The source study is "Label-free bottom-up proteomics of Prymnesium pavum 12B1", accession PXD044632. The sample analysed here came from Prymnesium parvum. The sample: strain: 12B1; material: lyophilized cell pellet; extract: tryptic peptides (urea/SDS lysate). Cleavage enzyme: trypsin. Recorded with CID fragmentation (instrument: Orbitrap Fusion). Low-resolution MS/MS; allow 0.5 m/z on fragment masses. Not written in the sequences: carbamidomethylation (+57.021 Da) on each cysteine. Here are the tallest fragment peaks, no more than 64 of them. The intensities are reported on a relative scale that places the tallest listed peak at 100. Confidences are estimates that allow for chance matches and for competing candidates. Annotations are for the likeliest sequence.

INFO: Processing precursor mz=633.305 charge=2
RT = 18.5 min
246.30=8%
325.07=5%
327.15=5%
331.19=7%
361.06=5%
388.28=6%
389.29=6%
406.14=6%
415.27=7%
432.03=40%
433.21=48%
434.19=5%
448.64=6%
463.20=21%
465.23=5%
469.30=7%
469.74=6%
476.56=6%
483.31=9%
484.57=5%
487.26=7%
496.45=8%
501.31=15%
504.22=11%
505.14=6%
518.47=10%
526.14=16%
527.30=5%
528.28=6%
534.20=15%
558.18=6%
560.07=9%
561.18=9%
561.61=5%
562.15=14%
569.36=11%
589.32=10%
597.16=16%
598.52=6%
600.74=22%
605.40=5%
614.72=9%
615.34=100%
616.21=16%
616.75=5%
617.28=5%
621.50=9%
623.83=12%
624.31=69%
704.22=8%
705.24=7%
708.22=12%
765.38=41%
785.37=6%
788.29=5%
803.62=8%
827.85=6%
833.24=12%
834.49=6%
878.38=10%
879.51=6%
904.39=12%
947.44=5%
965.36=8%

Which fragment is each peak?
331.19 is y3-H2O; 406.14 is y4; 463.20 is y5; 483.31 is b6-H2O or y11^2; 501.31 is b6; 534.20 is y6; 558.18 is b7; 621.50 is y7; 624.31 is parent-H2O^2; 708.22 is y8; 765.38 is y9; 785.37 is b10-H2O; 878.38 is y10; 879.51 is y10 isotope; 947.44 is y11-H2O; 965.36 is y11

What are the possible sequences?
{"AAASSLGSSAGGSSR": "99%"}

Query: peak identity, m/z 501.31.
The peak at m/z 501.31 is b6: the first 6 residues (AAASSL), charge 1+.

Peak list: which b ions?
b6 and b7.

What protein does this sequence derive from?
Uncharacterized protein (AB1Y20_019624, A0AB34JUW5), residues 93 to 107.